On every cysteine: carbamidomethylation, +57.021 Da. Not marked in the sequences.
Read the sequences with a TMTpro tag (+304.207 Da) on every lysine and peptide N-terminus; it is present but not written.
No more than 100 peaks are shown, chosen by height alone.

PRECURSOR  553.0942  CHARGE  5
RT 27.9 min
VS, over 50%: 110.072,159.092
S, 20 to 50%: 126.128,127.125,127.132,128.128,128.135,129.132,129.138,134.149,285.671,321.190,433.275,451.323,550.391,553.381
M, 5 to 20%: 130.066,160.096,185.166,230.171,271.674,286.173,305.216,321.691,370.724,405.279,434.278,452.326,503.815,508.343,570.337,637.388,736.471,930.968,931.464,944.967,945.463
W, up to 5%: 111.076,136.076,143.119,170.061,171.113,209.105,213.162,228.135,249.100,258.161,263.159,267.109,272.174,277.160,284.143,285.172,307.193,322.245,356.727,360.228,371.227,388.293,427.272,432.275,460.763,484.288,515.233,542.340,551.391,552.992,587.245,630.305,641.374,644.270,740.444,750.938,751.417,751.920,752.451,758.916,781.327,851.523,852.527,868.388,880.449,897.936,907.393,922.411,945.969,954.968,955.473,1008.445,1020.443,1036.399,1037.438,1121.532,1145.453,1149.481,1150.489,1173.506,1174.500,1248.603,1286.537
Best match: QHAVINYDQDRDEHWVK [high]
Modified residues: only the fixed ones | Elemental formula: C110[13C]14H187N31[15N]4O36 | Cleavages seen: 11 of 16 | Protein match: Centrosomal protein of 170 kDa protein B (Cep170b, Q80U49) | Protein positions: 42-58 | Stretches of unproven order: Y7-D12
Labelled peaks: imm(H) 110.072, imm(H) 13C 111.076, reporter ion 126.128, reporter ion 127.125, reporter ion 127.132, reporter ion 128.128, reporter ion 128.135, reporter ion 129.132, reporter ion 129.138, reporter ion 134.149, imm(Y) 136.076, internal AV-CO 143.119, imm(W) 159.092, imm(W) 13C 160.096, internal AV 171.113, internal VI-CO 185.166, internal HA 209.105, internal VI 213.162, internal IN 228.135, internal EH-H2O 249.100, internal EH 267.109, b2-NH3(2+) 277.160, b2(2+) 285.671, b2(2+) 13C 286.173, intact tag 305.216, b3(2+) 321.190, b3(2+) 13C 321.691, y3-NH3(2+) 360.228, b4(2+) 370.724, b4(2+) 13C 371.227, a1 405.279, b1 433.275, b1 13C 434.278, y1 451.323, y1 13C 452.326, b6(2+) 484.288, a2 542.340, y2 550.391, y2 13C 551.391, b2 570.337, b3 641.374, y3 736.471, b4 740.444, b12(2+) 880.449, b13(2+) 944.967, b13(2+) 13C 945.463, b13(2+) 13C2 945.969, y12(2+) 954.968, y12(2+) 13C 955.473

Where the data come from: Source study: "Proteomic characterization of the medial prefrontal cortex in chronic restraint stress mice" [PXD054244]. Biological source: Mus musculus. Sample conditions: material: medial prefrontal cortex. Protease used: trypsin. Analysis was carried out on Orbitrap Fusion Lumos.